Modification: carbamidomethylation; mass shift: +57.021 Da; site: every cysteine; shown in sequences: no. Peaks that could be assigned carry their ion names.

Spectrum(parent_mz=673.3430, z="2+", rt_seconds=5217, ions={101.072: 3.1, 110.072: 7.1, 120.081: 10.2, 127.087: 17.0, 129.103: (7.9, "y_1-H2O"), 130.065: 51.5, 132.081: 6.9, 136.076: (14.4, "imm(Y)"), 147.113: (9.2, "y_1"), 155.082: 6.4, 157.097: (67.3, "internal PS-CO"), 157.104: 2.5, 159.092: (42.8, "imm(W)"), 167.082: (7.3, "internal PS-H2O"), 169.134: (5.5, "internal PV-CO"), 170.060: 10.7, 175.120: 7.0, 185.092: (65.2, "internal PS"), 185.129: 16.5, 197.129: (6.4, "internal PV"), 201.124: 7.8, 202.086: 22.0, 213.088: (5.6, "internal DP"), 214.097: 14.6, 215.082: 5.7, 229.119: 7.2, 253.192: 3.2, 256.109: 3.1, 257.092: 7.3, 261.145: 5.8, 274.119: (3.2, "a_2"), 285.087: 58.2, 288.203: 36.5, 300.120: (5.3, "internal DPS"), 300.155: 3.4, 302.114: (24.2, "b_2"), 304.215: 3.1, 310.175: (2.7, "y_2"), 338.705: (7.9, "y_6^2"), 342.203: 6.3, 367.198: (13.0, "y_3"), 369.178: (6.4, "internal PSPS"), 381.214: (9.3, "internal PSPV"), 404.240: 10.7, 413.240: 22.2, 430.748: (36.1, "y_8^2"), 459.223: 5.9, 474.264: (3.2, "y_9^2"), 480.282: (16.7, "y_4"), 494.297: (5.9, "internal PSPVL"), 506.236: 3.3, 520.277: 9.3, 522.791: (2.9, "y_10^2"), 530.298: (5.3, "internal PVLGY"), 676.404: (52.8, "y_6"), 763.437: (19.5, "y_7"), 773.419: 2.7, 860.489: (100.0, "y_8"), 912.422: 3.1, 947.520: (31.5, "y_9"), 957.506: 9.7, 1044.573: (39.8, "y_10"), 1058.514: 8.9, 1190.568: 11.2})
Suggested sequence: WDPSPSPVLGYK
How sure: 99%
PTMs: none
Matched intensity: 60%
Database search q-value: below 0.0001
Protein's organism: Homo sapiens
Measured neutral mass: 1344.671 Da
Peptide ends: one end was not made by the enzyme
Order not fixed by the main ion series: W1-D2, P7-V8

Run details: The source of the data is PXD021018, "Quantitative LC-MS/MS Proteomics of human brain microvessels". Taxon: Homo sapiens. Enzyme used for proteolysis: trypsin. The instrument was Q Exactive HF, and the fragmentation method was HCD.